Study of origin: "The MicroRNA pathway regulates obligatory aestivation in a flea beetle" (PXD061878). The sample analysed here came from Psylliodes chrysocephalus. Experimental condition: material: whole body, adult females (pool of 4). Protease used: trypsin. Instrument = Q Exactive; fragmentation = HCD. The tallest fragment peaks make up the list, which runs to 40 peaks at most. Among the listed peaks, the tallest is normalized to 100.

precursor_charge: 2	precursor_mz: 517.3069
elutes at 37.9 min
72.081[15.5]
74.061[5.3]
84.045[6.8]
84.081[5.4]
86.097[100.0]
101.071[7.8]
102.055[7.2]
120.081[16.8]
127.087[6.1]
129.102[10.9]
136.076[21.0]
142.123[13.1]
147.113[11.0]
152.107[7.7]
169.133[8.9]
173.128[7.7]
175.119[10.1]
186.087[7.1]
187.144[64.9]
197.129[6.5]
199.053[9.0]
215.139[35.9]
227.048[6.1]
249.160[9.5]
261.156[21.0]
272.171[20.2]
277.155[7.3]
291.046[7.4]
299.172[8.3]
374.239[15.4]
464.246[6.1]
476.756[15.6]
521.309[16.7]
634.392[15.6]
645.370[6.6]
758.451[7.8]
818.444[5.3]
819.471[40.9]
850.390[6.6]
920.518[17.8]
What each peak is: y1 +K (147.113), y3 +GG (261.156), y4 +L (374.239), y5 +F (521.309), y6 +L (634.392), y8 +GQ (819.471), y9 +T (920.518), b2 +LT (215.139), y1-H2O (129.102), b2-H2O (197.129), a2 (187.144), internal GQ (186.087), internal GQL (299.172), imm T (74.061), imm Q-NH3 (84.045), imm K-NH3 (84.081), imm L/I (86.097), imm Q (101.071), imm F (120.081)
Proposed peptides:
1. LTGQLFLGGK: very strong, 99%
Modified residues: none
Formula: C48H80N12O13
Theoretical neutral mass: 1032.5968 Da
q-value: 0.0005
Species: Psylliodes chrysocephalus
Measured neutral mass: 1032.599 Da
Residues whose order the peaks leave open: G3-Q4